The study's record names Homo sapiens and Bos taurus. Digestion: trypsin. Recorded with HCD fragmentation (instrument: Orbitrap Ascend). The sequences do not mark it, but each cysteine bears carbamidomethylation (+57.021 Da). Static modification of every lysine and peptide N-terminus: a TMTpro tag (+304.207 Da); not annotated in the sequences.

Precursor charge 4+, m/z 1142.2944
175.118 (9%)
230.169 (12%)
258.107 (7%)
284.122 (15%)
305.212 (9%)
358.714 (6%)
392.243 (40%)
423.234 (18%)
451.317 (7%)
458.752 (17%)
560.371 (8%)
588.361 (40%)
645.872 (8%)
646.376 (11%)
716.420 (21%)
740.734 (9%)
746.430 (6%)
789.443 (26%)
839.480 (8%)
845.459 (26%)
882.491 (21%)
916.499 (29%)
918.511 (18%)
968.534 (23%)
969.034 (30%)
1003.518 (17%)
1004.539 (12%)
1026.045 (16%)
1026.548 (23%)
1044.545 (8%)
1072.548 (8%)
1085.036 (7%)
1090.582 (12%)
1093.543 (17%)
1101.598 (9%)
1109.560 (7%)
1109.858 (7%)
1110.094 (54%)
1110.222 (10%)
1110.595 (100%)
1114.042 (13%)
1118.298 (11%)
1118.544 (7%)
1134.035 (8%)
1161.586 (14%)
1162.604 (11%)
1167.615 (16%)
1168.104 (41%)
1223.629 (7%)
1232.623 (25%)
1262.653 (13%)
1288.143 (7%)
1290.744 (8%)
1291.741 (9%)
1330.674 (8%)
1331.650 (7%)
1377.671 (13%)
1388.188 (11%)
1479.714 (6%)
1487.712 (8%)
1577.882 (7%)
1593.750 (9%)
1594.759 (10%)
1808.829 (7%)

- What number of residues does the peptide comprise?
  Residues: 38.

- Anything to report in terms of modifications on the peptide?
  Yes. To be listed: phosphorylation on S16.

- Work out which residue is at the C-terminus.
  R (arginine).

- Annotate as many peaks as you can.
  175.118 y1 +R; 1290.744 y9; 645.872 y9++; 1577.882 y12 +SSL; 789.443 y12++; 882.491 y14++ +SV; 968.534 y16++ +TA; 1026.045 y17++ +D; 1110.094 y19++ +PA; 1167.615 y20++ +D; 392.243 b1 +S; 588.361 b3 +PV; 716.420 b4 +Q; 845.459 b5 +E; 916.499 b6 +A; 1003.518 b7 +S; 1161.586 b9 +SA; 1262.653 b10 +T; 1377.671 b11 +D; 1593.750 b13 +TD; 1808.829 b15 +TN; 1223.629 y21-NH3++; 1330.674 y23-H3PO4++; 1072.548 b8-H2O; 560.371 a3; 258.107 internal-QE; 284.122 internal-DPA; 305.212 cleaved tag; 646.376 y9++ 13C; 969.034 y16++ 13C; 1026.548 y17++ 13C; 1110.595 y19++ 13C; 1291.741 y9 13C; 1594.759 b13 13C

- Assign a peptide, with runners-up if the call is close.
  SPVQEASSATDTDTNS(+79.97)QEDPADTASVSSLSLSTGHTKR, very likely; alternatively SPVQEASSATDTDT(+79.97)NSQEDPADTASVSSLSLSTGHTKR, long shot

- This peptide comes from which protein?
  Protein FAM91A1 (FAM91A1, Q658Y4, Homo sapiens), residues 340 to 377.

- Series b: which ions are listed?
  b1, b3, b4, b5, b6, b7, b9, b10, b11, b13 and b15.

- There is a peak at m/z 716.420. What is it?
  The peak at m/z 716.420 is b4: the first 4 residues (SPVQ), charge 1+.